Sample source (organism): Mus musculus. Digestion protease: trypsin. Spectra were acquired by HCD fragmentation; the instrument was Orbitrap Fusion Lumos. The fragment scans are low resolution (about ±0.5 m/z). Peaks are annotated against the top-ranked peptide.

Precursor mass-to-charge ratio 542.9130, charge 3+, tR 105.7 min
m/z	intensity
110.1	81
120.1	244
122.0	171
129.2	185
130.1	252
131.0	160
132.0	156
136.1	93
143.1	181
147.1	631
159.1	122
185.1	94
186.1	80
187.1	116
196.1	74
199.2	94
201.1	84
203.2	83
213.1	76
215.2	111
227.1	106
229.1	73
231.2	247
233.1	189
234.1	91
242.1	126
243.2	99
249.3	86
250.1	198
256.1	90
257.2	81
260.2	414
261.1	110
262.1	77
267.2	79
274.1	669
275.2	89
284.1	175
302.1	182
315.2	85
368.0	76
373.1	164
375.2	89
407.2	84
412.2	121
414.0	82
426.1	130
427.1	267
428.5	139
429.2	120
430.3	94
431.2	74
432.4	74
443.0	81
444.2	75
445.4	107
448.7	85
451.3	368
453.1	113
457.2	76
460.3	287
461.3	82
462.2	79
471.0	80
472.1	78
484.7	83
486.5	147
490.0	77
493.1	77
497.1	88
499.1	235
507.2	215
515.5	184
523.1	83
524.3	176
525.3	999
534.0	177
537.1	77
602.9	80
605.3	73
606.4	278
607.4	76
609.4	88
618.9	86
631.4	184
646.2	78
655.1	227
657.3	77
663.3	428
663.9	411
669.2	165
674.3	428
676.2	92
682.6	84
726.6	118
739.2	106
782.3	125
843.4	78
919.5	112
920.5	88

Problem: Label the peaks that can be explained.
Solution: 147.1 y1 +K | 260.2 y2 +I | 375.2 y3 +D | 669.2 y5 +FM(ox) | 782.3 y6 +L | 919.5 y7 +H | 460.3 y7²⁺ | 606.4 y9²⁺ +YE | 663.3 y10²⁺ +N | 302.1 b2 +DW | 451.3 y7-H2O²⁺ | 284.1 b2-H2O | 274.1 a2 | 537.1 prec-H2O³⁺ | 110.1 H immonium | 120.1 F immonium | 136.1 Y immonium | 159.1 W immonium

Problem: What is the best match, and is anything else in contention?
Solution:
- DWNYEHLFM(ox)DIK: 0.99

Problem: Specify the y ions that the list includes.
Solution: y1, y2, y3, y5, y6, y7, y9 and y10.

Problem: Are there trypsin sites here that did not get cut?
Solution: There are none.

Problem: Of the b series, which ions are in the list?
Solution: b2.

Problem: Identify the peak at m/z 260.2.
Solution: You are looking at y2 at m/z 260.2, which corresponds to the last 2 residues (IK), charge 1+.